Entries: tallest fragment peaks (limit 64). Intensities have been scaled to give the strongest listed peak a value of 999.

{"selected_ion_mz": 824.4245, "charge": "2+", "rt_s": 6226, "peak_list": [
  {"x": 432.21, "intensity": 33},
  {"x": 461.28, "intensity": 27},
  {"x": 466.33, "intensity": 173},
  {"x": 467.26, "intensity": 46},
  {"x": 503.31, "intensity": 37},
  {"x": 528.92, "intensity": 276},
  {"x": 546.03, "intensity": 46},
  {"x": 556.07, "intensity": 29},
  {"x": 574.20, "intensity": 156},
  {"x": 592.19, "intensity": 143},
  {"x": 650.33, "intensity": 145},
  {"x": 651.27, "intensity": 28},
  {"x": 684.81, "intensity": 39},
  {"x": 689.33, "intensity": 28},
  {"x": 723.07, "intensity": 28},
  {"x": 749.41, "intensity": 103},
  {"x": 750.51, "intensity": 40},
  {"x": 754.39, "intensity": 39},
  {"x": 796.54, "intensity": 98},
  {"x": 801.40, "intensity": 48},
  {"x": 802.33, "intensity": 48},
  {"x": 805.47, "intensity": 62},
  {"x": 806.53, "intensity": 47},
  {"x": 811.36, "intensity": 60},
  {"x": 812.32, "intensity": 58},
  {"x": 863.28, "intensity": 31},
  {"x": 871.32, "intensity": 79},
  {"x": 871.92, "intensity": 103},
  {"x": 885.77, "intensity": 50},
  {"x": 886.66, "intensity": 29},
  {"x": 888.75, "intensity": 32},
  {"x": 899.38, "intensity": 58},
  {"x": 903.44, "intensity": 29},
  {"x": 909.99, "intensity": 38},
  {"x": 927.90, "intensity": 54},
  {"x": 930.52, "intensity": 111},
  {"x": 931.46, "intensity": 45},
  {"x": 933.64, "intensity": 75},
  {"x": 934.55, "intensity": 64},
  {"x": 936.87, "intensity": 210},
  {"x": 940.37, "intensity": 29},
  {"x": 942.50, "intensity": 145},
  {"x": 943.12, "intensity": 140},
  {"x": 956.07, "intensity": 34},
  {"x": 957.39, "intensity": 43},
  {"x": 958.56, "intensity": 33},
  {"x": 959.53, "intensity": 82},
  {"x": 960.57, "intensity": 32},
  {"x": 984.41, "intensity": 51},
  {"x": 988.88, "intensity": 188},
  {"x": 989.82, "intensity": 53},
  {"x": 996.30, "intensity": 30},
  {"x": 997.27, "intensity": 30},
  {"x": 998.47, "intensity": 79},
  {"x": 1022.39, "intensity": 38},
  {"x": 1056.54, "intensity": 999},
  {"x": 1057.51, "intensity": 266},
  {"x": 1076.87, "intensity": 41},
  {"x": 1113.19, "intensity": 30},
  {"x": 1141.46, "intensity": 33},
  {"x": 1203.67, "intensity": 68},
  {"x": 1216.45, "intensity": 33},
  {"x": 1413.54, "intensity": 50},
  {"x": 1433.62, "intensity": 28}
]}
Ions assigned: 1056.54 [y(10)]; 528.92 [y(10)^2+]; 1057.51 [y(10) isotope]; 574.20 [b(5)-H2O]; 650.33 [y(6)]; 942.50 [y(9)-NH3]; 592.19 [b(5)]; 749.41 [y(7)]; 959.53 [y(9)]; 998.47 [b(9)]; 1203.67 [y(11)]; 899.38 [b(8)]; 750.51 [y(7) isotope]; 503.31 [y(5)]; 432.21 [y(4)]; 960.57 [y(9) isotope]; 689.33 [b(6)]; 651.27 [y(6) isotope]; 1433.62 [y(13)]
Possible peptides: {"TLDDFPPIVFAGEAR": "firm, 99%"}
Chemical formula: C76H114N18O23
Explained intensity: 51%
Backbone bonds with an ion: 8 of 14
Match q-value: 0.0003
Taxon: Pisum sativum
Measured neutral mass: 1646.834 Da

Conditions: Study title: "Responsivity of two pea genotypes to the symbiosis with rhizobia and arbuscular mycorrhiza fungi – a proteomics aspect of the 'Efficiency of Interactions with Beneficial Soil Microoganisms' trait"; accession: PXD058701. The sample under study is from Lathyrus oleraceus. Conditions of this sample: strain: k-3358 (low responsive); material: root; treatment: non-inoculated control; time: 4 weeks growth; medium: non-sterile soil. The proteins had been digested by trypsin. Fragmentation by CID; spectra measured on LTQ Orbitrap. Fragment tolerance: 0.5 m/z.